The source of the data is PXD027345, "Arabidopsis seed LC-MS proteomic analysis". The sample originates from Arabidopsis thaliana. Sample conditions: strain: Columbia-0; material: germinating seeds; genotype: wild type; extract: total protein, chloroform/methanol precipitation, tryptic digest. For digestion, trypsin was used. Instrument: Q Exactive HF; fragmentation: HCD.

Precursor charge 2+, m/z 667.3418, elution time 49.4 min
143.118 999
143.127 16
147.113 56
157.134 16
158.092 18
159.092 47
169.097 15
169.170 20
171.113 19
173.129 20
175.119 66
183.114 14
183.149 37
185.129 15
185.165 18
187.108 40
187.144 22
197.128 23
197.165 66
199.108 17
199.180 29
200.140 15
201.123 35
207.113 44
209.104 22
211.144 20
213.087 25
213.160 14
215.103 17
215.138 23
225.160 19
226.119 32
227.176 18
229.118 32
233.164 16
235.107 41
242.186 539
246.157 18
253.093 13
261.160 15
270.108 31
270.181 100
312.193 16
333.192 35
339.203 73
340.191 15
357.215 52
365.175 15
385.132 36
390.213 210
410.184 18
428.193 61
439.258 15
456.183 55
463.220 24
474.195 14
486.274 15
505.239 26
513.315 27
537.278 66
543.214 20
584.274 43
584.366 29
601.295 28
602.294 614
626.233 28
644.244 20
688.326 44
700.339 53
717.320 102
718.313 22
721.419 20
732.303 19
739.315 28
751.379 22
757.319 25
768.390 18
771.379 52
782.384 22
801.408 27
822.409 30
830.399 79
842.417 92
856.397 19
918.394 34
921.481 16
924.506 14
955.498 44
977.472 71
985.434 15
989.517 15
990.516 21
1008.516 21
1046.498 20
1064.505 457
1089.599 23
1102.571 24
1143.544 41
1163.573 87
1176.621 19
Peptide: [+57.0215]-IVSFLDPDGWK - 90%
Molecular formula: C63H92N14O18
Matched intensity: 68%
Bond coverage: 10 of 10
Neutral mass: 1332.669 Da
Ion assignments: y1 = 147.113, y2 = 333.192, y3 = 390.213, y4 = 505.239, y5 = 602.294, y6 = 717.320, y7 = 830.399, y8 = 977.472, y9 = 1064.505, y10 = 1163.573, b1 = 171.113, b2 = 270.181, b3 = 357.215, y9-H2O = 1046.498, b3-H2O = 339.203, b4-H2O = 486.274, a1 = 143.118, a2 = 242.186, int. VS-H2O = 169.097, int. VS = 187.108, int. LD-CO = 201.123, int. SF-CO = 207.113, int. DP = 213.087, int. LD = 229.118, int. FL-CO = 233.164, int. SF = 235.107, int. FL = 261.160, int. PDG = 270.108, int. DPDG = 385.132, int. SFLD = 463.220, imm W = 159.092